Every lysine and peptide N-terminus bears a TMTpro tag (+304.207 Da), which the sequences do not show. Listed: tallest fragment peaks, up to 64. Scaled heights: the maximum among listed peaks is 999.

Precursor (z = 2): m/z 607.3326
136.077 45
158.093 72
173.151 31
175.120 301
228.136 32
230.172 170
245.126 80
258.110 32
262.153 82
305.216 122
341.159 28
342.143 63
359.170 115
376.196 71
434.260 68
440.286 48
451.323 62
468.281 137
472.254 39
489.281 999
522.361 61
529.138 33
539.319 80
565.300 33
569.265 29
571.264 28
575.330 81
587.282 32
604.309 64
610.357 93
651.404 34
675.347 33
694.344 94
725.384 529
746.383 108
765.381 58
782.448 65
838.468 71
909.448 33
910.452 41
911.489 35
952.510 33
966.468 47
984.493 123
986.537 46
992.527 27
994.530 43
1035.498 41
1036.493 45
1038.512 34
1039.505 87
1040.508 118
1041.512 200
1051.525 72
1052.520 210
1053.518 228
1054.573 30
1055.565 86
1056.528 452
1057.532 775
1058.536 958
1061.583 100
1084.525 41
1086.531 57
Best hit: YAADINSR (confidence 99%)
PTMs: only the fixed ones
Chemical formula: C46[13C]7H85N13[15N]2O17
Monoisotopic mass: 1212.6423 Da
Error: +6.8 ppm
Bonds covered: 7 of 7
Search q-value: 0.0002
Organism: Mus musculus
Neutral mass: 1212.651 Da
Stretches of unproven order: none
Assigned peaks:
136.077 45 Imm-Y
158.093 72 y1-NH3
173.151 31 ?
175.120 301 y1
228.136 32 ?
230.172 170 ?
245.126 80 y2-NH3
258.110 32 internal AAD
262.153 82 y2
305.216 122 cleaved tag
341.159 28 ?
342.143 63 ?
359.170 115 y3-NH3
376.196 71 y3
434.260 68 ?
440.286 48 a1
451.323 62 ?
468.281 137 b1
472.254 39 y4-NH3
489.281 999 y4
522.361 61 ?
529.138 33 ?
539.319 80 b2
565.300 33 ?
569.265 29 ?
571.264 28 ?
575.330 81 ?
587.282 32 y5-NH3
604.309 64 y5
610.357 93 b3
651.404 34 ?
675.347 33 y6
694.344 94 ?
725.384 529 b4
746.383 108 y7
765.381 58 ?
782.448 65 ?
838.468 71 b5
909.448 33 ?
910.452 41 ?
911.489 35 ?
952.510 33 b6
966.468 47 ?
984.493 123 ?
986.537 46 ?
992.527 27 ?
994.530 43 ?
1035.498 41 ?
1036.493 45 ?
1038.512 34 ?
1039.505 87 ?
1040.508 118 ?
1041.512 200 ?
1051.525 72 ?
1052.520 210 ?
1053.518 228 ?
1054.573 30 ?
1055.565 86 ?
1056.528 452 ?
1057.532 775 ?
1058.536 958 ?
1061.583 100 ?
1084.525 41 ?
1086.531 57 ?

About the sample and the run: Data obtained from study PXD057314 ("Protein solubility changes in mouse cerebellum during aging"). This one is from Mus musculus. Tissue fractions separated on short gels, in-gel trypsin digestion, TMT 18-plex labelling, pooling, basic pH RP offline fractionation, then nano C18 RP LC-MS/MS (90 min) on Orbitrap Exploris 480 in data-dependent HCD mode. Experimental condition: run type: fraction series; material: cerebellum; fraction: 54. Enzyme used for proteolysis: trypsin. The peptide ions were fragmented by HCD; the mass spectrometer was Orbitrap Exploris 480.